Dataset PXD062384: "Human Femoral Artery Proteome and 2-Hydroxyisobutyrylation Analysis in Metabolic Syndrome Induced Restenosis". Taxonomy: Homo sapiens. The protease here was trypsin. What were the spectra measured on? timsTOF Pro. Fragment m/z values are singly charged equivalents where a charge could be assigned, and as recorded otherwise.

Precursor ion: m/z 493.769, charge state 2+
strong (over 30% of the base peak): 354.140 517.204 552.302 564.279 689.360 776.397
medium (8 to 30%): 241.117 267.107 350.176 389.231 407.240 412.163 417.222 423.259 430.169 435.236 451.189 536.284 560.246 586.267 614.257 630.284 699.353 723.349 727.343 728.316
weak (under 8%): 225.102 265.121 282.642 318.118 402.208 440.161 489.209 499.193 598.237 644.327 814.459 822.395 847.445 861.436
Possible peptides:
- [Delta:H(2)C(2)]-LASHEYLK: 90%
Modified residues: an acetaldehyde adduct on the N-terminus | Theoretical neutral mass: 985.5233 Da | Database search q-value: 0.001 | Source protein: Lactadherin (MFGE8, Q08431) | Organism: Homo sapiens | Neutral mass: 985.523 Da | Order not shown by the fragments: L7-K8
Assigned peaks:
int HE 267.11
b5^2+ 282.64
int SHE 354.14
a4 407.24
int HEY-18 412.16
b4-18 417.22
y3 423.26
int HEY 430.17
b4 435.24
int SHEY 517.20
a5 536.28
y4 552.30
b5 564.28
y5 689.36
b6 727.34
y6 776.40
y7 847.45